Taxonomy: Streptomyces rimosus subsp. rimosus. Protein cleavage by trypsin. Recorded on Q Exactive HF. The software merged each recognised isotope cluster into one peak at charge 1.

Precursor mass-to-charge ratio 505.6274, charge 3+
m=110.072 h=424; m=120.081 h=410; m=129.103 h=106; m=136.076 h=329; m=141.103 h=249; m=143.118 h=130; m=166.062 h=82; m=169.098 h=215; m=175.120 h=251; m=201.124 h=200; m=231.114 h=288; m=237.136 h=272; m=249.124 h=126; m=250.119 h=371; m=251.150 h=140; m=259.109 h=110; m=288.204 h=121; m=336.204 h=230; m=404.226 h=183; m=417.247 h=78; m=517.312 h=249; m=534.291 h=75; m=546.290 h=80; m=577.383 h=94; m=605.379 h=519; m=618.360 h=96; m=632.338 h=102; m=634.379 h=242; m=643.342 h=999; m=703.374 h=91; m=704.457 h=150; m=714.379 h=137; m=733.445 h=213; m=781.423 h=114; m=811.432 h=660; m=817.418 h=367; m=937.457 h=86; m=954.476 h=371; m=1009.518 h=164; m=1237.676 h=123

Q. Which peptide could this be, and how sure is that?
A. VHVIGVVPAPEELR
Certainty: 0.99

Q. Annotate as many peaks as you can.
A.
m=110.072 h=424 imm. H; m=120.081 h=410 ?; m=129.103 h=106 ?; m=136.076 h=329 ?; m=141.103 h=249 internal-PA-CO; m=143.118 h=130 ?; m=166.062 h=82 ?; m=169.098 h=215 internal-PA; m=175.120 h=251 y1+; m=201.124 h=200 ?; m=231.114 h=288 ?; m=237.136 h=272 b2+; m=249.124 h=126 ?; m=250.119 h=371 ?; m=251.150 h=140 ?; m=259.109 h=110 ?; m=288.204 h=121 y2+; m=336.204 h=230 b3+; m=404.226 h=183 ?; m=417.247 h=78 y3+; m=517.312 h=249 ?; m=534.291 h=75 ?; m=546.290 h=80 y4+; m=577.383 h=94 a6+; m=605.379 h=519 b6+; m=618.360 h=96 ?; m=632.338 h=102 ?; m=634.379 h=242 ?; m=643.342 h=999 y5+; m=703.374 h=91 ?; m=704.457 h=150 ?; m=714.379 h=137 y6+; m=733.445 h=213 ?; m=781.423 h=114 ?; m=811.432 h=660 y7+; m=817.418 h=367 ?; m=937.457 h=86 ?; m=954.476 h=371 ?; m=1009.518 h=164 ?; m=1237.676 h=123 ?

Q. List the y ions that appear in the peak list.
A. y1, y2, y3, y4, y5, y6 and y7.

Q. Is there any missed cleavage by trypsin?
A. No site was missed.

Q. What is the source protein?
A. D-inositol 3-phosphate glycosyltransferase (tagE1, A0ABY3Z5T1), residues 37 to 50.